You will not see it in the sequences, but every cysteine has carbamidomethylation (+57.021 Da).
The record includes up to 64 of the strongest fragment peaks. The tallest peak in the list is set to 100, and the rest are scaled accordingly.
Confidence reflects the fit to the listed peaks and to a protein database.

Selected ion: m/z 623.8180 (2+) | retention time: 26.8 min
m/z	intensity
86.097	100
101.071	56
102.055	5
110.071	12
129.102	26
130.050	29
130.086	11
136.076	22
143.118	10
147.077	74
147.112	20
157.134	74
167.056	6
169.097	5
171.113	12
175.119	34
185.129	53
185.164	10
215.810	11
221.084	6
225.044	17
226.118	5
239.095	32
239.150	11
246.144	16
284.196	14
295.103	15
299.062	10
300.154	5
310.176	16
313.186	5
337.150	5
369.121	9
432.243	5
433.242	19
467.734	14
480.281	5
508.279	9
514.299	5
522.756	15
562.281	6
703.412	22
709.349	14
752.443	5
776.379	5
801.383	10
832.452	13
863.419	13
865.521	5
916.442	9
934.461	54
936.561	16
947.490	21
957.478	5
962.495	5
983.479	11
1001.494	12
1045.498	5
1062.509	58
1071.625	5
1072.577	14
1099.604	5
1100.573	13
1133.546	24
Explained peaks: 147.077 (y1), 246.144 (y2), 703.412 (y6), 832.452 (y7), 947.490 (y8), 1062.509 (y9), 1133.546 (y10), 185.129 (b2), 300.154 (b3), 801.383 (b7), 1001.494 (b9), 1100.573 (b10), 130.050 (y1-NH3), 1045.498 (y9-NH3), 522.756 (y9-H2O++), 983.479 (b9-H2O), 157.134 (a2), 86.097 (imm L/I), 101.071 (imm Q), 102.055 (imm E)
Proposed sequence: LADDETRVTVQ
Estimated probability: 0.99
Other contenders: nothing close
Formula: C51H87N15O21; Theoretical neutral mass: 1245.6201 Da; Explained intensity: 53%; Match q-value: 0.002; Organism: Frankia alni; Residues whose order the peaks leave open: T6-R7, V8-T9

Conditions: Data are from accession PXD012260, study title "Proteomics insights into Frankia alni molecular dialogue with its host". Sample from Frankia alni ACN14a. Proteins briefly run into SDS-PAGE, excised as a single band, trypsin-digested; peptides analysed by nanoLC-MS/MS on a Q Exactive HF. Sample conditions: strain: ACN14a. Proteins were proteolysed with trypsin.